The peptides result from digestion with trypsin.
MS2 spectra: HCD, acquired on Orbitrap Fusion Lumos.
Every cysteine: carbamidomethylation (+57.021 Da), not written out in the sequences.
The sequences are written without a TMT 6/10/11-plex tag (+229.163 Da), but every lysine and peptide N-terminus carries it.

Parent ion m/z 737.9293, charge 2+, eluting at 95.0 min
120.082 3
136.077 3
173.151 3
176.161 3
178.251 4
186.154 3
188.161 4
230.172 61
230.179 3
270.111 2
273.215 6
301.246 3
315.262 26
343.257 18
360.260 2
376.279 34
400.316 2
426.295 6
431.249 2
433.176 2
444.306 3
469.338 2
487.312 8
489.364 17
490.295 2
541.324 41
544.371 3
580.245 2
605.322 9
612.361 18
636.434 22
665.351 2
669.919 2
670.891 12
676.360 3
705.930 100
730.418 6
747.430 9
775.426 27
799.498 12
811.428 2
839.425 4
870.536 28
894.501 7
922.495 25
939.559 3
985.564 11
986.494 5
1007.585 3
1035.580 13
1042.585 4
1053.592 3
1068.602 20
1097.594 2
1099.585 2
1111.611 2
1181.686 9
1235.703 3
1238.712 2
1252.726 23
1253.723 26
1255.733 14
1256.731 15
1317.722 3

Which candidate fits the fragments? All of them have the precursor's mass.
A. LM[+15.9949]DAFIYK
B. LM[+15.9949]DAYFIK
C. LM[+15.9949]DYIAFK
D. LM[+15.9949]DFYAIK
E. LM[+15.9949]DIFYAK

The answer is B, LM[+15.9949]DAYFIK. Match counts for b and y ions: 9 for A, 13 for B, 7 for C, 9 for D and 7 for E.

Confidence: secure, 99%
Annotated peaks:
120.082: immonium F
136.077: immonium Y
230.172: whole tag
315.262: a1
343.257: b1
376.279: y1
426.295: b2-CH4SO
489.364: y2
490.295: b2
541.324: b3-CH4SO
605.322: b3
612.361: b4-CH4SO
636.434: y3
676.360: b4
705.930: precursor-CH4SO²⁺
775.426: b5-CH4SO
799.498: y4
811.428: a5
839.425: b5
870.536: y5
922.495: b6-CH4SO
985.564: y6
986.494: b6
1035.580: b7-CH4SO
1068.602: y7-CH4SO
1099.585: b7